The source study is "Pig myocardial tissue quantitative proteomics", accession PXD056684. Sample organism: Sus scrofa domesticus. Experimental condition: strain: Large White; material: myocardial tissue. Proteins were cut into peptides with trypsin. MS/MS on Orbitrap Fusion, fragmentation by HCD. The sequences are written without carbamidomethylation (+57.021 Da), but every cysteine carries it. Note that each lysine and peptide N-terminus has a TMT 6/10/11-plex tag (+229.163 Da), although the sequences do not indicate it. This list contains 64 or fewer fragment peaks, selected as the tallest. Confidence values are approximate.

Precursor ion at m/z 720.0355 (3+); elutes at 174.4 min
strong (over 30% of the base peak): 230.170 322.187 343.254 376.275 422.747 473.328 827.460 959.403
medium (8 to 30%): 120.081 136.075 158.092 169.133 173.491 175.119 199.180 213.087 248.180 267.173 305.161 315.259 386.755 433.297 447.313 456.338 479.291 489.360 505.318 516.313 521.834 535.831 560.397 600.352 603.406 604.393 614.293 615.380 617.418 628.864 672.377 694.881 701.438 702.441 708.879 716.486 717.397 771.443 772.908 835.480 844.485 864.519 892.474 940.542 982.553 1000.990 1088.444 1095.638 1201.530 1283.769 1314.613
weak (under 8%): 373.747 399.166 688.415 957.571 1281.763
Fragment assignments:
b5²⁺: 422.75
intact tag: 230.17
y2: 322.19
b5-NH3: 827.46
y7: 959.40
b3-NH3: 615.38
imm(Y): 136.08
y1: 175.12
b2²⁺: 267.17
y8: 1088.44
imm(F): 120.08
int(PD): 213.09
b8²⁺: 600.35
y10: 1314.61
b5: 844.49
b11²⁺: 772.91
b9²⁺: 628.86
b2-NH3: 516.31
b7²⁺: 535.83
b6²⁺: 479.29
b6-NH3: 940.54
b10²⁺: 708.88
y4: 614.29
y1-NH3: 158.09
y2-NH3: 305.16
y9: 1201.53
b6: 957.57
First choice: FRVPDLLEGCQYEFR - 99%
Monoisotopic mass: 2157.0880 Da; Mass error: -1.5 ppm